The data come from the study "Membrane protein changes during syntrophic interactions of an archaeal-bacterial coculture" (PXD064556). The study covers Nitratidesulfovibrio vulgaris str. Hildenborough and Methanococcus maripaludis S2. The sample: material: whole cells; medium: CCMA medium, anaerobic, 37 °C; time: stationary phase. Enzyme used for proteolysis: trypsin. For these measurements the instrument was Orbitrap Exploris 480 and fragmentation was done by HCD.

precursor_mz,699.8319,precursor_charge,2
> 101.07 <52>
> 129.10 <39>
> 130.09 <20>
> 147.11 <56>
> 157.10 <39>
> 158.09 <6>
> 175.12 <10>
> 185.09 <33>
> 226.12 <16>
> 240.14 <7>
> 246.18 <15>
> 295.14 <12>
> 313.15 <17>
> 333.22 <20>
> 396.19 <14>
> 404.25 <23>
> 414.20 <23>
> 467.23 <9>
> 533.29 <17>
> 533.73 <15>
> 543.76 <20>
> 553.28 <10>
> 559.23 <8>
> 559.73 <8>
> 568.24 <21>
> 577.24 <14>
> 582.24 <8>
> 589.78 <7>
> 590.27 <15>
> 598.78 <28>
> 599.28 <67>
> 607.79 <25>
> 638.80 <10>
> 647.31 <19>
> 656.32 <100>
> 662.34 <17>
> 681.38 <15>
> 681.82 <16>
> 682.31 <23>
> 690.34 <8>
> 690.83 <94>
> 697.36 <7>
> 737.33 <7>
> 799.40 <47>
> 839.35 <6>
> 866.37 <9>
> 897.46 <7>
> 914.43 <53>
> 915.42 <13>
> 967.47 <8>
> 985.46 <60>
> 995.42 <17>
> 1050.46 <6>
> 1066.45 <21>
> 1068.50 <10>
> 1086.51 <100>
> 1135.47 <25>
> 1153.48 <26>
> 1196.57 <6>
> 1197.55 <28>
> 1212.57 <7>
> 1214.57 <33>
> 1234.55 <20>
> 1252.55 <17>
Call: SPQTADHEEASVK
Match confidence: 99%
Modified residues: none
Molecular formula: C57H91N17O24
Calculated mass: 1397.6423 Da
Error: +5.0 ppm
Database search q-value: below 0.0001
Taxon: Nitratidesulfovibrio vulgaris
Order not fixed by the main ion series: none
Fragment matches: 1086.51 (y10+), 656.32 (y12++), 690.83 (p-H2O++), 599.28 (y11-NH3++), 985.46 (y9+), 147.11 (y1+), 914.43 (y8+), 101.07 (immonium Q), 799.40 (y7+), 157.10 (a2+), 129.10 (y1-H2O+), 1214.57 (y11+), 185.09 (b2+), 598.78 (y11-H2O++), 1197.55 (y11-NH3+), 1153.48 (b11+), 1135.47 (b11-H2O+), 607.79 (y11++), 404.25 (y4+), 414.20 (b4+), 568.24 (b11-H2O++), 1066.45 (b10+), 1234.55 (b12-H2O+), 333.22 (y3+), 130.09 (y1-NH3+), 543.76 (y10++), 647.31 (y12-H2O++), 995.42 (b9+), 313.15 (b3+), 1252.55 (b12+), 662.34 (y6+), 533.29 (y5+), 226.12 (PQ internal), 533.73 (b10++), 246.18 (y2+), 396.19 (b4-H2O+), 577.24 (b11++), 295.14 (b3-H2O+), 1068.50 (y10-H2O+), 467.23 (b5-H2O+), 866.37 (b8+), 737.33 (b7+), 1196.57 (y11-H2O+)